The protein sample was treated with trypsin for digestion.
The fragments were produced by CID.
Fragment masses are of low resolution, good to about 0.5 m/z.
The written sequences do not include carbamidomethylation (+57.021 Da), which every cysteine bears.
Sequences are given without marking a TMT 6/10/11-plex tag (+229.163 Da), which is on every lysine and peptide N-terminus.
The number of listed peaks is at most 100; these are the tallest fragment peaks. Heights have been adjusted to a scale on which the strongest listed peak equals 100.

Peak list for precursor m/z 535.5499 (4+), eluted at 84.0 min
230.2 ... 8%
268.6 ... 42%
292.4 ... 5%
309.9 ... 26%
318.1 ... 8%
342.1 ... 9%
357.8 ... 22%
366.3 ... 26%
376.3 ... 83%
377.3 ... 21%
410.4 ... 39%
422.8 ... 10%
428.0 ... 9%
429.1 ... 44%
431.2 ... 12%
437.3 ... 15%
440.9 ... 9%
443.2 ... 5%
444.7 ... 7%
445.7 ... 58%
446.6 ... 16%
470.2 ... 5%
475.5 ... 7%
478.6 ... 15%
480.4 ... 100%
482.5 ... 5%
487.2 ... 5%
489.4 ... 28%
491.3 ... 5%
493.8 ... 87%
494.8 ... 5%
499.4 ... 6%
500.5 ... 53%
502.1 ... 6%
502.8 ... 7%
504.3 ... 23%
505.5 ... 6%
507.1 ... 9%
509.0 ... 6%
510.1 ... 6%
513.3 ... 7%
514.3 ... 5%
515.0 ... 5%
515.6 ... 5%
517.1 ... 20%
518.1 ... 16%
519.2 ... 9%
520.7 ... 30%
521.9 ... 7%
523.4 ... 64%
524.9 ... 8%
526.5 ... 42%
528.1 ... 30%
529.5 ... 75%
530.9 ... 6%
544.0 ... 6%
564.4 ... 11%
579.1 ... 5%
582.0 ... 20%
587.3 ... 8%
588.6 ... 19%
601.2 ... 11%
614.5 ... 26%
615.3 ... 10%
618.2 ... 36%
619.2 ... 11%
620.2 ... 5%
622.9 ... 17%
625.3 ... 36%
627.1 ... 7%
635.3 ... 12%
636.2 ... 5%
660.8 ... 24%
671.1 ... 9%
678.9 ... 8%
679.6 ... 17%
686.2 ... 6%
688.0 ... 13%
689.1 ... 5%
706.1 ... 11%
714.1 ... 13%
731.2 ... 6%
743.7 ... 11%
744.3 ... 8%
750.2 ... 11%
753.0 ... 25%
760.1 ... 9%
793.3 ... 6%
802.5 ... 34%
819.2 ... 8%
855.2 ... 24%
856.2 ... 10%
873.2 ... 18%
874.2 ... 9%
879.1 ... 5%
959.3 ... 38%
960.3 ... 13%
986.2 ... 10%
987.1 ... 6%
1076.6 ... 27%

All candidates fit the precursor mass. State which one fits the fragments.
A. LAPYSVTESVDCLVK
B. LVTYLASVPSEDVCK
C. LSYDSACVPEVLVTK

Answer B: LVTYLASVPSEDVCK.

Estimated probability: 99%
Annotation: 376.3 is y1 | 268.6 is y2(2+) | 635.3 is y3 | 582.0 is y8(2+) | 625.3 is y9(2+) | 660.8 is y10(2+) | 489.4 is b7(2+) | 1076.6 is b8 | 753.0 is b12(2+) | 802.5 is b13(2+) | 480.4 is b7-18(2+) | 377.3 is y1+i | 636.2 is y3+i